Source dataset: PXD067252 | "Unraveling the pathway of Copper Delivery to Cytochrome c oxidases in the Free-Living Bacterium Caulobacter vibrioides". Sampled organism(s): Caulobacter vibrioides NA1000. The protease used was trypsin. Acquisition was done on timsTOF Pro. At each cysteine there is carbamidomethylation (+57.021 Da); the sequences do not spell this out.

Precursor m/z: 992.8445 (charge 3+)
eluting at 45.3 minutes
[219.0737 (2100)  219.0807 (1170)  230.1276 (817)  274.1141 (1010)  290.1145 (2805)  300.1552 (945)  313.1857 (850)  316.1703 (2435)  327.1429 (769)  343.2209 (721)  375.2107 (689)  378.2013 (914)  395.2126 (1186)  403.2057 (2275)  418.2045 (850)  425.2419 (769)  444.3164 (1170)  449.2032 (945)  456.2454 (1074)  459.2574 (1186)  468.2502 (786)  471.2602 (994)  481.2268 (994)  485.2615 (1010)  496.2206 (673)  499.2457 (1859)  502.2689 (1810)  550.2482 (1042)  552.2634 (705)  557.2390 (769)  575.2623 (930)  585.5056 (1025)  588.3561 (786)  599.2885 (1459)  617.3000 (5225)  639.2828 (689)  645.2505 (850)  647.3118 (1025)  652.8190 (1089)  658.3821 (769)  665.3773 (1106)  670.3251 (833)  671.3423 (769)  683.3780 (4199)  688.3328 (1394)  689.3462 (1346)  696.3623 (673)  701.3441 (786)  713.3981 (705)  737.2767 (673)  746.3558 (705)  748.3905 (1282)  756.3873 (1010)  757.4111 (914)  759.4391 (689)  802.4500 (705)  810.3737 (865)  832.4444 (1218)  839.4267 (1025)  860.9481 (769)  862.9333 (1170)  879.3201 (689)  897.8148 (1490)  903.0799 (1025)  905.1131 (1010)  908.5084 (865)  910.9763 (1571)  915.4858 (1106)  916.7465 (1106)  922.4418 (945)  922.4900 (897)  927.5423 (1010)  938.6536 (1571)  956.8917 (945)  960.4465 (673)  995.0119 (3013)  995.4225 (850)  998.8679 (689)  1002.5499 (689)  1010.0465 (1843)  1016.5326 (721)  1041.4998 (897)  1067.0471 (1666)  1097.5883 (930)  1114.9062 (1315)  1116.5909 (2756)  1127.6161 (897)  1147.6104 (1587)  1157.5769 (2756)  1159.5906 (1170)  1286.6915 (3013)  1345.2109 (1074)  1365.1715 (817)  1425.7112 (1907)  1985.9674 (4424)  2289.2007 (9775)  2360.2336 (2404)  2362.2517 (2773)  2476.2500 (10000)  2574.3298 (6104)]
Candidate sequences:
1. SMALVDAGVDVVVIDTAHGHSSQVAAAVTR, 90%
Chemical formula: C126H210N38O43S | Calculated monoisotopic mass: 2975.5135 Da | Taxon: Caulobacter vibrioides | Measured neutral mass: 2975.512 Da | Order taken from the database: S1-M2, D10-V12, I14-T16, A17-V24, A25-R30
Annotated peaks: 219.0807 b(2), 290.1145 b(3), 313.1857 int. VAAA, 316.1703 int. MAL, 403.2057 b(4), 502.2689 b(5), 588.3561 y(6), 599.2885 b(6)-H2O, 617.3000 b(6), 670.3251 b(7)-H2O, 688.3328 b(7), 696.3623 y(14)²⁺, 860.9481 y(17)²⁺, 1067.0471 y(21)²⁺, 1116.5909 y(22)²⁺, 1157.5769 b(12), 2289.2007 y(23), 2360.2336 y(24), 2574.3298 y(26)